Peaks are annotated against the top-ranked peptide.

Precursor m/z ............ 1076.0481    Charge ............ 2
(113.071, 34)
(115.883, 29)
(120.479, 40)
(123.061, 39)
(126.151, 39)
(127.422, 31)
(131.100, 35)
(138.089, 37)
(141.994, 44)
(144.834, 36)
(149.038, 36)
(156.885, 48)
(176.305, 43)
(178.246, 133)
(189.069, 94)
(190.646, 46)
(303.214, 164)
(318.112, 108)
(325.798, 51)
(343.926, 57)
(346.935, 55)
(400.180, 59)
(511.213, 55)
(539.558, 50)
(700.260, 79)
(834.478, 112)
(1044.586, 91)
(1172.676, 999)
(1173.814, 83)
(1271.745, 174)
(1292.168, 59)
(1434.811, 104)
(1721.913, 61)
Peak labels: 189.069 -> b(2), 303.214 -> y(2), 318.112 -> b(3), 400.180 -> LGND internal, 700.260 -> b(7)-NH3, 834.478 -> y(7), 1172.676 -> y(10), 1271.745 -> y(11), 1434.811 -> y(12)
Proposed sequence: GMELGNDYVPIQGLVFDRK
Probability: 0.90
Elemental formula: C96H151N25O29S | Error: -0.6 ppm | Matched intensity: 61% | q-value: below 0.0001 | Neutral mass: 2150.082 Da

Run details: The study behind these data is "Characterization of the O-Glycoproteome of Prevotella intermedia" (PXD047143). The sample was sourced from Prevotella intermedia ATCC 25611 = DSM 20706. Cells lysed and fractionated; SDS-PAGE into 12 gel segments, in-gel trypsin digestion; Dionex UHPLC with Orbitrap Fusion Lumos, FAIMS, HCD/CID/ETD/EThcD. Sample details: strain: ATCC 25611. The proteins were cleaved with trypsin. Recorded on Orbitrap Fusion Lumos.